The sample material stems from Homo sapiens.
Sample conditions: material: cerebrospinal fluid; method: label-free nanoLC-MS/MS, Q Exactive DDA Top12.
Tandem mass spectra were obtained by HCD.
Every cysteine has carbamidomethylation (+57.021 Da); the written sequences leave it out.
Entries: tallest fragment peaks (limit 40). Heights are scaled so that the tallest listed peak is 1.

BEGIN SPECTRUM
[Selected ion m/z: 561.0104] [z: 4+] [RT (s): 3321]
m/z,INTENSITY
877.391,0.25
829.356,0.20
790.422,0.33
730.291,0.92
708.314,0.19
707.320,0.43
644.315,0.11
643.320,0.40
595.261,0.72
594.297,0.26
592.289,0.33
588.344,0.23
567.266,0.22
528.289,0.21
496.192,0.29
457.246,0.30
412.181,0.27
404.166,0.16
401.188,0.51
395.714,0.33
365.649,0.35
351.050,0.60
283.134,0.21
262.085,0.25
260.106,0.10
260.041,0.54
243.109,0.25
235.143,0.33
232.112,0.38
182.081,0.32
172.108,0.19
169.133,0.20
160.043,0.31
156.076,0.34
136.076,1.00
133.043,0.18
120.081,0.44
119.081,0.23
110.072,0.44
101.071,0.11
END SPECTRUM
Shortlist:
1. SCRPNDVTCVFDPVHTISH	high
Modified residues: only the fixed ones
Precursor error: +1.0 ppm
Matched intensity: 39%
Backbone bonds with an ion: 9 of 18
Organism: Homo sapiens
Order not shown by the fragments: S1-R3, P4-D6, T8-V10, F11-D12, P13-V14, T16-I17
Ions assigned: 156.076 y1 | 243.109 y2 | 457.246 y4 | 594.297 y5 | 790.422 y7 | 395.714 y7++ | 404.166 b3 | 730.291 b6 | 365.649 b6++ | 829.356 b7 | 595.261 b10++ | 110.072 imm. H | 120.081 imm. F | 133.043 imm. C(cam)